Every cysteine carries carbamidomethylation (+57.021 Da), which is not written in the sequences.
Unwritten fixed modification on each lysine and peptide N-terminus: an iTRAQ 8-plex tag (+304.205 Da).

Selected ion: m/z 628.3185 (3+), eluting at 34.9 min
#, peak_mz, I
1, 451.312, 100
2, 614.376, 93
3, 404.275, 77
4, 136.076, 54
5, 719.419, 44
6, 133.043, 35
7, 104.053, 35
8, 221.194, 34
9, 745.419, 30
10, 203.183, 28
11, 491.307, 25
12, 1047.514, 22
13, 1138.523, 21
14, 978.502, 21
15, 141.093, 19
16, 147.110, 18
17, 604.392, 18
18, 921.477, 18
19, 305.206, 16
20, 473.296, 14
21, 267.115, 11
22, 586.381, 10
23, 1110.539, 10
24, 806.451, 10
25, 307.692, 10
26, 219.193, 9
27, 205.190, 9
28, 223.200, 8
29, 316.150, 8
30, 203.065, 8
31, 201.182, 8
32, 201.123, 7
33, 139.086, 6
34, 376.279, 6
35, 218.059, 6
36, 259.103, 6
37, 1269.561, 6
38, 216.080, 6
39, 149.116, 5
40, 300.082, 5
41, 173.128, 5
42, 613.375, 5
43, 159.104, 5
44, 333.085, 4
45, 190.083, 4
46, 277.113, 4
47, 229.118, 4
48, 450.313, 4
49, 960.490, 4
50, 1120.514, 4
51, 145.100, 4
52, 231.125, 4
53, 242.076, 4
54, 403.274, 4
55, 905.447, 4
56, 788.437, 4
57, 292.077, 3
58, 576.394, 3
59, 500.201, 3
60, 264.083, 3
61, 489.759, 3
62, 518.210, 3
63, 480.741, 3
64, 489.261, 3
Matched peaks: y1 (451.312) | y2 (614.376) | b1 (404.275) | immonium Y (136.076) | b4 (719.419) | immonium C(cam) (133.043) | immonium M (104.053) | y3 (745.419) | b2 (491.307) | b8 (1138.523) | b7 (978.502) | b3 (604.392) | b6 (921.477) | b2-H2O (473.296) | b3-H2O (586.381) | b5 (806.451) | y2++ (307.692) | SLD internal (316.150) | DS internal (203.065) | SL internal (201.123) | a1 (376.279) | GC internal (218.059) | b9 (1269.561) | SL-CO internal (173.128) | N(+0.98)GC internal (333.085) | LD internal (229.118) | b7-H2O (960.490) | b8-H2O (1120.514) | y4 (905.447) | b5-H2O (788.437) | CM internal (292.077) | a3 (576.394) | CM-CO internal (264.083)
Peptide: VSLDSN(+0.98)GCMYK 0.99
Mods: deamidation on N6 | Molecular formula: C66[13C]14H131N19[15N]2O26S2 | Theoretical neutral mass: 1881.9426 Da | Precursor mass error: -4.7 ppm | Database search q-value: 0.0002 | Measured neutral mass: 1881.934 Da | Residues the ladder does not order: none

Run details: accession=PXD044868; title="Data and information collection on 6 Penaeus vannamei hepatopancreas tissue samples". This sample is of Penaeus vannamei origin. The digesting enzyme was trypsin. Instrument for these spectra: Q Exactive HF.